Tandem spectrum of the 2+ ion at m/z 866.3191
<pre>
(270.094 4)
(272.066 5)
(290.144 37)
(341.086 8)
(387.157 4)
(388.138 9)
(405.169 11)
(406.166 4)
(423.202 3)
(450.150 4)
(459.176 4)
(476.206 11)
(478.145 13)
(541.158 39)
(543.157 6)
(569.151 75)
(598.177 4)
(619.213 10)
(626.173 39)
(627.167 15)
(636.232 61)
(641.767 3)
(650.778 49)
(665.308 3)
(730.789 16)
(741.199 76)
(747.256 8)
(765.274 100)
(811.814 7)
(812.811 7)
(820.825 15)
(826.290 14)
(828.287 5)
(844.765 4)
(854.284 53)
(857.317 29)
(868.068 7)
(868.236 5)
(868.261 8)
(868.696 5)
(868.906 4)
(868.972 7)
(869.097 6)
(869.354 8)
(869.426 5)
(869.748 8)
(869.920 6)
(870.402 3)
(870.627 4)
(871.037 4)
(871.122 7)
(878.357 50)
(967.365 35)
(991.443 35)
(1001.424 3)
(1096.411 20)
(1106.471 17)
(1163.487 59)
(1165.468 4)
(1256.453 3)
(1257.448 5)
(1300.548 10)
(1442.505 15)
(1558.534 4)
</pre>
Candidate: (pyro)-EC(cam)C(cam)HGDLLEC(cam)ADDR
Conf.: 0.90
Runners-up: nothing close
PTMs: cyclisation to pyroglutamate on the N-terminus, carbamidomethylation on C2, carbamidomethylation on C3 and carbamidomethylation on C10
Chemical formula: C66H102N22O27S3
Monoisotopic mass: 1730.6447 Da
Mass error: -12.1 ppm
Intensity explained: 82%
Bonds covered: 11 of 13
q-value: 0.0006
Observed mass: 1730.624 Da
Residues whose order the peaks leave open: E1-C2, D13-R14
Fragment matches:
<pre>
(270.094 4) <none>
(272.066 5) <b2>
(290.144 37) <y2>
(341.086 8) <none>
(387.157 4) <y3-H2O>
(388.138 9) <y3-NH3>
(405.169 11) <y3>
(406.166 4) <none>
(423.202 3) <none>
(450.150 4) <none>
(459.176 4) <y4-NH3>
(476.206 11) <y4>
(478.145 13) <none>
(541.158 39) <a4>
(543.157 6) <none>
(569.151 75) <b4>
(598.177 4) <a5>
(619.213 10) <y5-NH3>
(626.173 39) <b5>
(627.167 15) <none>
(636.232 61) <y5>
(641.767 3) <y11-H2O^2>
(650.778 49) <y11^2>
(665.308 3) <none>
(730.789 16) <y12^2>
(741.199 76) <b6>
(747.256 8) <y6-H2O>
(765.274 100) <y6>
(811.814 7) <none>
(812.811 7) <none>
(820.825 15) <none>
(826.290 14) <a7>
(828.287 5) <none>
(844.765 4) <none>
(854.284 53) <b7>
(857.317 29) <precursor-H2O^2>
(868.068 7) <none>
(868.236 5) <none>
(868.261 8) <none>
(868.696 5) <none>
(868.906 4) <none>
(868.972 7) <none>
(869.097 6) <none>
(869.354 8) <none>
(869.426 5) <none>
(869.748 8) <none>
(869.920 6) <none>
(870.402 3) <none>
(870.627 4) <none>
(871.037 4) <none>
(871.122 7) <none>
(878.357 50) <y7>
(967.365 35) <b8>
(991.443 35) <y8>
(1001.424 3) <none>
(1096.411 20) <b9>
(1106.471 17) <y9>
(1163.487 59) <y10>
(1165.468 4) <none>
(1256.453 3) <b10>
(1257.448 5) <b10 13C>
(1300.548 10) <y11>
(1442.505 15) <b12>
(1558.534 4) <none>
</pre>

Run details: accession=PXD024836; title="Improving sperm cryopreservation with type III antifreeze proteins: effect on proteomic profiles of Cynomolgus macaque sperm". The sample: organism: Macaca fascicularis; material: sperm. The proteins had been digested by trypsin. The data come from timsTOF Pro.